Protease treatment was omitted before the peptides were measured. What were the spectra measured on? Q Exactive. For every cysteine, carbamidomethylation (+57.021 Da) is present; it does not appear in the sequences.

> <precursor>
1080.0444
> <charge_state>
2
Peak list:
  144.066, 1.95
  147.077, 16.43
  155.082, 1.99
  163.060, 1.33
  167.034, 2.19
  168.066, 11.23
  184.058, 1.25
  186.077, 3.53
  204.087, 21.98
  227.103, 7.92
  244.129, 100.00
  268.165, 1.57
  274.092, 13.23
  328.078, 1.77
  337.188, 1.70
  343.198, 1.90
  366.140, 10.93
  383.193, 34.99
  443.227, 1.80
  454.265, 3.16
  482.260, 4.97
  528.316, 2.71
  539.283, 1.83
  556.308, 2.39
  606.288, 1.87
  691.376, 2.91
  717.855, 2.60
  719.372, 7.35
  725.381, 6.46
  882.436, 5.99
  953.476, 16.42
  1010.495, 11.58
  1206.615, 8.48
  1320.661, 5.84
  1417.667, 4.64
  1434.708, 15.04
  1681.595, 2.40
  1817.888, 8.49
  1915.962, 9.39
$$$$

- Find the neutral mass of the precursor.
  2158.074 Da, found by subtracting 1.00728 from the m/z and multiplying the difference by 2.

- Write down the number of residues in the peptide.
  20 amino acid residues.

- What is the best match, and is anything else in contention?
  1. KGEQIYYAGPVNNPGLDVPQ - 99%

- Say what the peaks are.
  y1: 147.077
int. GP: 155.082
y2-NH3: 227.103
y2: 244.129
int. PGL: 268.165
y3: 343.198
int. PGLD: 383.193
b4: 443.227
int. PGLDV: 482.260
a5: 528.316
b5-NH3: 539.283
b5: 556.308
a6: 691.376
b13^2: 717.855
b6: 719.372
y7: 725.381
b7: 882.436
b8: 953.476
b9: 1010.495
b11: 1206.615
b12: 1320.661
b13-NH3: 1417.667
b13: 1434.708
b18: 1915.962

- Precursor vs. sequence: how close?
  The calculated value is m/z 1080.0420, and the resulting error is +2.2 ppm.